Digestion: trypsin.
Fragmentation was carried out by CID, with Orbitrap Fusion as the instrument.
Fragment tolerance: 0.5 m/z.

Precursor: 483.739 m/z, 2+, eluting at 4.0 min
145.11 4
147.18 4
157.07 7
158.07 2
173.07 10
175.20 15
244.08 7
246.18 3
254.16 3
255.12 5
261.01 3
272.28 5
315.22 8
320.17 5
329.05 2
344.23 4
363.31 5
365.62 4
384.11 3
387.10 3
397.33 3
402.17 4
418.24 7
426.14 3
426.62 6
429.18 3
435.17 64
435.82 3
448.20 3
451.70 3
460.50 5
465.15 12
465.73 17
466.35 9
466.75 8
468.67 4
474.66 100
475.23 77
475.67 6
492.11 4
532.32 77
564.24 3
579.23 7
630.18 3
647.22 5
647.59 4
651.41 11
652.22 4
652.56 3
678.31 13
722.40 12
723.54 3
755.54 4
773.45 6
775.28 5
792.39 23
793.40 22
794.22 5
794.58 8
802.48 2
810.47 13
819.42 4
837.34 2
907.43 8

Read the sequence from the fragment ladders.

A neutral mass of 965.463 Da follows from the precursor at m/z 483.739 with charge 2+.

y ions: C-terminus first, starting mass water plus a proton (19.018):
y1 175.20: +156.18 = R
y(n) 475.23: +300.03 = a gap consistent with H + Y, or N + W
y(n) 532.32: +57.09 = G
y(n) 647.22: +114.90 = D
y(n) 810.47: +163.25 = Y
Going from the last y ion to the whole peptide (MH+): 156.00 = R

b ions read from the N-terminal end; the starting point is a proton (1.007):
b2 320.17: +319.16 = a gap consistent with R + Y
b3 435.17: +115.00 = D
b5 579.23: +144.06 = a gap consistent with G + S
b6 678.31: +99.08 = V
b7 792.39: +114.08 = N
From: last b ion; to: whole peptide (MH+ - H2O); difference: 156.07 = R

The complement of y 475.23 lies 86.98 from b 579.23: S

The peptide that matches is RYDGSVNR, with a calculated mass of 965.468 Da.

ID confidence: near certain
Fragment matches: y1 = 175.20, y4 = 475.23, y5 = 532.32, y6 = 647.22, y7 = 810.47, b2 = 320.17, b3 = 435.17, b5 = 579.23, b6 = 678.31, b7 = 792.39, y1-H2O = 157.07, b3-NH3 = 418.24, b7-NH3 = 775.28, p-H2O^2 = 474.66